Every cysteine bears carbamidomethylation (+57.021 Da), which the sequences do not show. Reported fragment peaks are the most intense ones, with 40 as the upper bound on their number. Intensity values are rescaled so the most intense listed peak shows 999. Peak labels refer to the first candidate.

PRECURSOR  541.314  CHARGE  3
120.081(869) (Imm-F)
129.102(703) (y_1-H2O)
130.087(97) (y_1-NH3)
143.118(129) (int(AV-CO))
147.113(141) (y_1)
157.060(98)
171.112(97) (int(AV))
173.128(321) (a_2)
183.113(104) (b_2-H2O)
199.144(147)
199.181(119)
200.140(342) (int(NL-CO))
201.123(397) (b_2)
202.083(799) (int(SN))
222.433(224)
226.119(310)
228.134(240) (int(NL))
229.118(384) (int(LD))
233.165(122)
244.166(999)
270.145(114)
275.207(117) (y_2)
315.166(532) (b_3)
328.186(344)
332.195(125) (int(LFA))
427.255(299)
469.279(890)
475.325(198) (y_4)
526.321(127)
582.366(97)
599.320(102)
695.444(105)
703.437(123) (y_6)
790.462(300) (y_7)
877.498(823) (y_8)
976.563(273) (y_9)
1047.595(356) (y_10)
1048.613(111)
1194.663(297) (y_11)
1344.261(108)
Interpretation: ISNLFAVSSLDSLKK
Assignment confidence: 0.99
Competing matches: nothing close
Formula: C73H124N18O23
Calculated monoisotopic mass: 1620.9087 Da
Backbone bonds with an ion: 11 of 14
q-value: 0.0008
Protein: Pyridoxal phosphate homeostasis protein (SMACR_09360, A0A8S8Z9W3)
Residues: 102-116
Order taken from the database: I1-S2, L10-D11, S12-L13

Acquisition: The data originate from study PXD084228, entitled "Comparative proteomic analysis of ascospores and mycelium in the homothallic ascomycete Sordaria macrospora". Taxonomy: Sordaria macrospora. Experimental condition: genotype: wild type; medium: SWG medium. Proteolytic enzyme: trypsin. Data were collected with HCD fragmentation on Q Exactive HF.